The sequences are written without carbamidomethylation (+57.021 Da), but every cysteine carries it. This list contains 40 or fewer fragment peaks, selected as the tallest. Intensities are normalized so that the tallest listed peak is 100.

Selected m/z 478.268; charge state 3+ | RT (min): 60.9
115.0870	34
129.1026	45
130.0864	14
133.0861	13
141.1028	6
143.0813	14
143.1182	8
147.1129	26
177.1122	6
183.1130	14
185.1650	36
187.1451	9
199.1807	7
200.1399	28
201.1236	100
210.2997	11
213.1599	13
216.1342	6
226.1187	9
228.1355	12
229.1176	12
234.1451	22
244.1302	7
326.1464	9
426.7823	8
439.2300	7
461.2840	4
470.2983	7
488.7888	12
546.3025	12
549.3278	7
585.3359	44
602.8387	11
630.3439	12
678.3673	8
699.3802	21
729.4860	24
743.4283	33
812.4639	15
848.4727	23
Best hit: DLLDKGLETTISK
Estimated probability: 0.99
Chemical formula: C62H109N15O23; Calculated mass: 1431.7821 Da; Bonds covered: 8 of 12; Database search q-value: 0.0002; From protein: Transcription-repair-coupling factor (mfd, Q181A0); Position in protein: 416-428; Protein's organism: Clostridioides difficile
Identified fragments: 129.1026 y1-H2O+; 130.0864 y1-NH3+; 147.1129 y1+; 201.1236 a2+; 216.1342 y2-H2O+; 229.1176 b2+; 234.1451 y2+; 244.1302 int. DK; 470.2983 int. LLDK; 488.7888 y9++; 546.3025 y10++; 549.3278 y5+; 602.8387 y11++; 678.3673 y6+; 848.4727 y8+

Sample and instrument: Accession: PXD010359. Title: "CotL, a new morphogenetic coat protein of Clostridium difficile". Sample source (organism): Clostridioides difficile 630. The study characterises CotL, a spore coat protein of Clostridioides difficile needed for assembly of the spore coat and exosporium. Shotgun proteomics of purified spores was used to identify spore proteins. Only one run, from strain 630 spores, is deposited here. Sample conditions: strain: 630; material: spores; extract: total spore proteins, urea 8 M. Enzymatic digestion was performed using trypsin. Instrument: Q Exactive HF (fragmentation by HCD).